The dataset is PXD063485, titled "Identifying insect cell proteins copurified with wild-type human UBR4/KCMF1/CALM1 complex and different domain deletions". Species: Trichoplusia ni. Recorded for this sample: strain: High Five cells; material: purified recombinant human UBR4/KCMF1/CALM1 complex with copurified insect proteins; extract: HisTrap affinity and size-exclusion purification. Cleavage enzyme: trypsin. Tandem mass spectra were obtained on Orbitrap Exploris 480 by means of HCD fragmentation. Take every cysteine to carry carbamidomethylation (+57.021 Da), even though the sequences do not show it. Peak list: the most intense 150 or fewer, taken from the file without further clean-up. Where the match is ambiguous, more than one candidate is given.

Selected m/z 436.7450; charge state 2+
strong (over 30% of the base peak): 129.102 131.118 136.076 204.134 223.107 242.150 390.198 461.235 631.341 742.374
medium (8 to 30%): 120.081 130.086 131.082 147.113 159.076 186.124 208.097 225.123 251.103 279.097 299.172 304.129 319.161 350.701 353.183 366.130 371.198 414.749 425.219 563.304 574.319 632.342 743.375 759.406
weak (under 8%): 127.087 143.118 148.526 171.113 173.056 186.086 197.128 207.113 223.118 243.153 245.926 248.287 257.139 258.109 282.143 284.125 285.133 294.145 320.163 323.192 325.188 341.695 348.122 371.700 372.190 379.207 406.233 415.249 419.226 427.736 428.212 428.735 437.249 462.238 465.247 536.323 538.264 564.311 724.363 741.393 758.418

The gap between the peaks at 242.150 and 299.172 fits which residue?
The distance between the peaks is 57.022, which fits the residue mass of glycine (G), 57.021.

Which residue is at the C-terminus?
Lysine, symbol K.

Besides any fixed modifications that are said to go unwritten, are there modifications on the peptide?
None to report.

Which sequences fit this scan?
LQGLAADGK
Confidence: very high, 99%
Not ruled out: none found

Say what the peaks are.
y7 = 631.34; y2 = 204.13; y5 = 461.24; b2 = 242.15; y8-NH3 = 742.37; y1-H2O = 129.10; y4 = 390.20; y3 = 319.16; y7 isotope = 632.34; y1 = 147.11; b2-NH3 = 225.12; y8-H2O 2+ = 371.20; y1-NH3 = 130.09; y8-NH3 isotope = 743.38; y6 = 574.32; b3 = 299.17; y2-H2O = 186.12; y8 = 759.41; prec-H2O 2+ = 427.74; y4-H2O = 372.19; GL internal = 171.11; y8-H2O 2+ isotope = 371.70; AAD internal = 258.11; GL-CO internal = 143.12; y5 isotope = 462.24; DG internal = 173.06; b3-NH3 = 282.14; y3 isotope = 320.16; b6-H2O = 536.32; b2 isotope = 243.15; QG internal = 186.09; y8-H2O = 741.39

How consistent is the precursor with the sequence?
Compared with the calculated m/z (436.7454), the error amounts to -1.0 ppm.